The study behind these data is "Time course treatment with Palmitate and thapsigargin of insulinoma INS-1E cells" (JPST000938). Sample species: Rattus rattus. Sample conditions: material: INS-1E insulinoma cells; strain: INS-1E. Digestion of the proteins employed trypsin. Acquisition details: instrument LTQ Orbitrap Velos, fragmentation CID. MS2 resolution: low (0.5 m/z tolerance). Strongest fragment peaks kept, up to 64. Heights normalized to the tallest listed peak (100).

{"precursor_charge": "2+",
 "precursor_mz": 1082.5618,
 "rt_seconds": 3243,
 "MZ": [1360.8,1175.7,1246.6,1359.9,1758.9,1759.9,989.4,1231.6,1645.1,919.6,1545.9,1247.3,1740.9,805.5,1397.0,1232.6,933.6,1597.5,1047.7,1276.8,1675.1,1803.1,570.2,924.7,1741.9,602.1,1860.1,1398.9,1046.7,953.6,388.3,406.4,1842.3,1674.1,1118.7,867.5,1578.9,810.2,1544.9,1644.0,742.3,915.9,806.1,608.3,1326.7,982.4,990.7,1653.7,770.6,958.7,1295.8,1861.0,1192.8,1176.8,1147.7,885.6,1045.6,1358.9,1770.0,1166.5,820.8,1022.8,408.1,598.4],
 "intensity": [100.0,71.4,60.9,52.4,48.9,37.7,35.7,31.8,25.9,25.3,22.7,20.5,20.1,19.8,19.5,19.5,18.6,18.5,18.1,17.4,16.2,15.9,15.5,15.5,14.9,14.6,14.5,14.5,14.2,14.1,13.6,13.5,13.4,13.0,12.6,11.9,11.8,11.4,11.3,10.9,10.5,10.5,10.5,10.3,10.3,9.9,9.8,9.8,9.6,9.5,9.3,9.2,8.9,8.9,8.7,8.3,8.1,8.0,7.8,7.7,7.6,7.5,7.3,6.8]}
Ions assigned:
805.5 y8
989.4 y10
1118.7 y11
1231.6 y12
1758.9 y17
406.4 b1
820.8 b5
933.6 b6
1046.7 b7
1175.7 b8
1246.6 b9
1359.9 b10
1544.9 b12
1674.1 b13
1326.7 y13-H2O
1740.9 y17-H2O
1398.9 b11-H2O
1147.7 a8
1176.8 b8 isotope
1232.6 y12 isotope
1675.1 b13 isotope
1741.9 y17-H2O isotope
1759.9 y17 isotope
Candidates, best first:
* [iTRAQ8plex]-TPM[Oxidation]GLLLEALGQEQEAGS (99%)
Modifications: an iTRAQ 8-plex tag on the N-terminus and oxidation on M3 | Monoisotopic mass: 2163.1036 Da | Share of listed intensity explained: 48% | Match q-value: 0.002 | Order not shown by the fragments: P2-L5, G11-Q12, Q14-S18